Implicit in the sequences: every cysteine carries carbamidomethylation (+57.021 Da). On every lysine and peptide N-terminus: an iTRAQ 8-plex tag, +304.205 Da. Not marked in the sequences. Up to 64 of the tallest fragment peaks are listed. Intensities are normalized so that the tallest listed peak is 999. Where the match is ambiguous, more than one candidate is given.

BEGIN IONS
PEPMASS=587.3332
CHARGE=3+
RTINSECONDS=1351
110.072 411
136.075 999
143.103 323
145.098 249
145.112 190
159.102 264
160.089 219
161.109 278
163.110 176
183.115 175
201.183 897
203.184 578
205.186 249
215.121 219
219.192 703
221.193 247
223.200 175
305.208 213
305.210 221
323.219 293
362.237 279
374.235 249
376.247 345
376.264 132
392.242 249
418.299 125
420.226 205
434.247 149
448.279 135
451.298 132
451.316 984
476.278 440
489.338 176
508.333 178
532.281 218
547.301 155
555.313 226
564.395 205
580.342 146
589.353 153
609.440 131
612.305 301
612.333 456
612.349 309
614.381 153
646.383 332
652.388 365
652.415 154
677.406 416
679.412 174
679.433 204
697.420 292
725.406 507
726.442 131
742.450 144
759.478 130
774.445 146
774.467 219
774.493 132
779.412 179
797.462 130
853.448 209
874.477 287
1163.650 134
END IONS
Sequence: SYGLQVEDLK
Assignment confidence: almost certain
Next best: none close
Calculated monoisotopic mass: 1758.9977 Da; Precursor mass error: -11.3 ppm; Cleavages seen: 8 of 9; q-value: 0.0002; Neutral mass: 1758.978 Da; Order taken from the database: V6-E7
Annotation: y1 at 451.316, y2 at 564.395, y3 at 679.433, b1 at 392.242, b2 at 555.313, b3 at 612.333, b4 at 725.406, b5 at 853.448, a4 at 697.420, Y immonium at 136.075, tag ion at 305.210

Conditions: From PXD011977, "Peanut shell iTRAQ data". Sample: Arachis hypogaea. Recorded for this sample: run type: fraction series; material: shell; extract: high-pH reversed-phase peptide fraction; itraq channels: mixed treatment conditions. The proteins underwent trypsin digestion. Data acquired on TripleTOF 5600.